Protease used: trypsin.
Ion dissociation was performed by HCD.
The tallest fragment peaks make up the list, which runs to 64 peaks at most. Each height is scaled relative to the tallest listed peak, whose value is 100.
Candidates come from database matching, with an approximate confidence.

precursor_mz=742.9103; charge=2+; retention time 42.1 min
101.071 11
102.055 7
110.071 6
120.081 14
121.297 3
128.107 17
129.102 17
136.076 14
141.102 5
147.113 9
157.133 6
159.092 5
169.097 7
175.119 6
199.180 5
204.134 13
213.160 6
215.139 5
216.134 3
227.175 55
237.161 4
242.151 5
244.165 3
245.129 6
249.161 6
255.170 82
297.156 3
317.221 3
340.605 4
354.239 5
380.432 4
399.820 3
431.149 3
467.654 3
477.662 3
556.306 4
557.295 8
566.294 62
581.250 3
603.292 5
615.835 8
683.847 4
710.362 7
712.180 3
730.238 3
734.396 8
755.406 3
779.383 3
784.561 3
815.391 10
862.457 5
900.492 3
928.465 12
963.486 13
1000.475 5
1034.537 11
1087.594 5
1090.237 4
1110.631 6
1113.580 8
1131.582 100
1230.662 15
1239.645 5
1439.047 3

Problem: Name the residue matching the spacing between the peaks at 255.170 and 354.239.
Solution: Observed 99.069, residue mass 99.068, matched to valine (V).

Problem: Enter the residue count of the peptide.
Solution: A total of 14 residues.

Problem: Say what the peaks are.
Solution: 147.113 (y1), 204.134 (y2), 317.221 (y3), 734.396 (y7), 862.457 (y8), 963.486 (y9), 1034.537 (y10), 1131.582 (y11), 566.294 (y11++), 1230.662 (y12), 615.835 (y12++), 255.170 (b2), 354.239 (b3), 129.102 (y1-H2O), 1113.580 (y11-H2O), 557.295 (y11-H2O++), 237.161 (b2-H2O), 128.107 (a1), 227.175 (a2), 141.102 (int PA-CO), 169.097 (int PA), 101.071 (Q immonium)

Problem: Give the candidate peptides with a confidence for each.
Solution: (+42.01)-LVVPATQC(+57.02)GSLIGK [very high]

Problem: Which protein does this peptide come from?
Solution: Poly(rC)-binding protein 1 (PCBP1, Q15365), residues 102 to 115.